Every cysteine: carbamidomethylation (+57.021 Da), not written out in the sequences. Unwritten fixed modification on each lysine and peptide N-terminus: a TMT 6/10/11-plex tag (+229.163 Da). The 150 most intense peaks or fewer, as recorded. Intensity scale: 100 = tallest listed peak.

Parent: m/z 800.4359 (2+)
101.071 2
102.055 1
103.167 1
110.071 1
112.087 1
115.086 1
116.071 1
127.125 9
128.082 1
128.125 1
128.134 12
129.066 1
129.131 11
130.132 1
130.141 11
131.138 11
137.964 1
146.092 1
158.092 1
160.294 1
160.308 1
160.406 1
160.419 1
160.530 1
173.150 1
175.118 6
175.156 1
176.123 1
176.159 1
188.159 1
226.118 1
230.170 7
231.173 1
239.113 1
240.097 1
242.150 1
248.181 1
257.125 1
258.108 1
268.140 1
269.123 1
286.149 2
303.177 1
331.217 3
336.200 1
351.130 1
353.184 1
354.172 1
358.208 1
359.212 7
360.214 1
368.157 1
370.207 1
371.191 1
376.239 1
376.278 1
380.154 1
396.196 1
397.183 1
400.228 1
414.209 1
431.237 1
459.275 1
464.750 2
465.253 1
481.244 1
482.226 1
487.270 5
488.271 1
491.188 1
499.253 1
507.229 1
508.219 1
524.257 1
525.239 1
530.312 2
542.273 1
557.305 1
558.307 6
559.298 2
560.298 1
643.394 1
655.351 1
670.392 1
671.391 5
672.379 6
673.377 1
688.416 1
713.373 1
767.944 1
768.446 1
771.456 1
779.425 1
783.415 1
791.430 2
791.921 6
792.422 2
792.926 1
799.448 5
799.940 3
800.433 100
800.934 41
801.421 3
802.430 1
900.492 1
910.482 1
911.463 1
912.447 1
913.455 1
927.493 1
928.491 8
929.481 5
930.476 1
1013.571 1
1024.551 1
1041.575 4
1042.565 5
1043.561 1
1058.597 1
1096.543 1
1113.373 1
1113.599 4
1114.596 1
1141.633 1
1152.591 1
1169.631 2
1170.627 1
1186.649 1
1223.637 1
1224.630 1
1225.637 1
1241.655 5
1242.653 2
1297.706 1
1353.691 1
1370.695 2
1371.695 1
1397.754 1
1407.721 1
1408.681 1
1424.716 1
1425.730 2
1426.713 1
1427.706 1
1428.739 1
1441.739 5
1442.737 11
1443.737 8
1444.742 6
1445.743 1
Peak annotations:
175.118,y1 +R
303.177,y2 +Q
431.237,y3 +Q
559.298,y4 +Q
672.379,y5 +L
929.481,y7 +QE
1042.565,y8 +L
1113.599,y9 +A
557.305,y9^2
1241.655,y10 +Q
359.212,b1 +E
487.270,b2 +Q
558.307,b3 +A
671.391,b4 +L
928.491,b6 +QE
1041.575,b7 +L
1169.631,b8 +Q
158.092,y1-NH3
286.149,y2-NH3
414.209,y3-NH3
655.351,y5-NH3
783.415,y6-H2O
912.447,y7-NH3
1223.637,y10-H2O
1224.630,y10-NH3
910.482,b6-H2O
911.463,b6-NH3
1024.551,b7-NH3
331.217,a1
459.275,a2
530.312,a3
643.394,a4
900.492,a6
1141.633,a8
791.430,precursor-H2O^2
791.921,precursor-NH3^2
800.433,precursor^2
240.097,internal-QE-H2O
242.150,internal-LQ
257.125,internal-QQ
258.108,internal-QE
370.207,internal-LQQ
371.191,internal-LQE
499.253,internal-QELQ
101.071,imm Q
102.055,imm E
112.087,imm R-NH3
230.170,intact tag
127.125,reporter ion
128.125,reporter ion
128.134,reporter ion
129.131,reporter ion
130.132,reporter ion
130.141,reporter ion
131.138,reporter ion
176.123,y1 M+1
231.173,intact tag M+1
360.214,b1 M+1
488.271,b2 M+1
560.298,y4 M+1
673.377,y5 M+1
792.422,precursor-NH3^2 M+1
792.926,precursor-NH3^2 M+2
800.934,precursor^2 M+1
913.455,y7-NH3 M+1
1043.561,y8 M+1
1114.596,y9 M+1
1170.627,b8 M+1
1225.637,y10-NH3 M+1
1242.653,y10 M+1
Suggested sequence: EQALQELQQQR
Confidence: 99%
Alternative assignments: none in contention
Calculated mass: 1598.8579 Da
Bond coverage: 9 of 10
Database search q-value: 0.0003
Protein: Early endosome antigen 1 (EEA1, A0A8V0YKN1)
Residues: 786-796
Measured neutral mass: 1598.857 Da
Order not shown by the fragments: Q5-E6

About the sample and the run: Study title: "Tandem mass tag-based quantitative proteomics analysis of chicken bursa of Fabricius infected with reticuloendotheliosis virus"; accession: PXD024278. Material from Gallus gallus was analysed. Protein digestion was performed with trypsin. Recorded with HCD fragmentation (instrument: Q Exactive Plus).